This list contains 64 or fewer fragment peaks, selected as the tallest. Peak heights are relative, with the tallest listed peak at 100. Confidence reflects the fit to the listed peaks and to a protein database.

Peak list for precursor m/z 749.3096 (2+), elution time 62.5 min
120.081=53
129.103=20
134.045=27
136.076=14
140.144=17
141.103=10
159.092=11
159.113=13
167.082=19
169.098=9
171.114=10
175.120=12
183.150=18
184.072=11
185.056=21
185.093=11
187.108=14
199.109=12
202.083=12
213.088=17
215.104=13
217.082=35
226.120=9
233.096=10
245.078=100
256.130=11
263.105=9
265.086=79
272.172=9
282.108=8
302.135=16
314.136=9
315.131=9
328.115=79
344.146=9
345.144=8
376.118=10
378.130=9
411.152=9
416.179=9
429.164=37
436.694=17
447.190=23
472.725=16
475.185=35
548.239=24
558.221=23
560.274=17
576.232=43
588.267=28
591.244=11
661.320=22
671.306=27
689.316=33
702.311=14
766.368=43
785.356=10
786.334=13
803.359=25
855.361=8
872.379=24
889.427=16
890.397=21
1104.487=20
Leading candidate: TPDDFLNSVDEMD [confident]
Chemical formula: C62H92N14O27S; Calculated monoisotopic mass: 1496.5977 Da; Precursor mass error: +4.6 ppm; Matched intensity: 55%; Bonds covered: 10 of 12; Protein match: Transcriptional coactivator YAP1 (YAP1, P46937); Organism: Homo sapiens; Residues whose order the peaks leave open: T1-P2, V9-D10
Labelled peaks:
  120.081 immonium F
  134.045 y1
  171.114 a2
  199.109 b2
  265.086 y2
  302.135 internal-SVD
  314.136 b3
  328.115 internal-PDD
  344.146 internal-VDE
  376.118 y3-H2O
  378.130 internal-DDF
  411.152 b4-H2O
  416.179 internal-NSVD
  429.164 b4
  475.185 internal-PDDF
  548.239 a5
  558.221 b5-H2O
  576.232 b5
  588.267 internal-PDDFL
  661.320 a6
  671.306 b6-H2O
  689.316 b6
  702.311 internal-PDDFLN
  785.356 b7-H2O
  786.334 b7-NH3
  803.359 b7
  872.379 b8-H2O
  890.397 b8
  1104.487 b10

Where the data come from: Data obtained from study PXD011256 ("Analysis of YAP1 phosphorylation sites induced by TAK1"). The sample originates from Homo sapiens. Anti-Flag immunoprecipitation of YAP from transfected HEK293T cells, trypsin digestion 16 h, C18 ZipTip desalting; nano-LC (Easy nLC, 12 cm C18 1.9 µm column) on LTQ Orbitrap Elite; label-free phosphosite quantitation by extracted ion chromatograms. Experimental condition: strain: HEK293T; material: cells; genotype: Flag-YAP with HA-TAK1 kinase-dead overexpression; extract: anti-Flag immunoprecipitate (YAP). Protease used: trypsin. Instrument = LTQ Orbitrap Elite; fragmentation = HCD.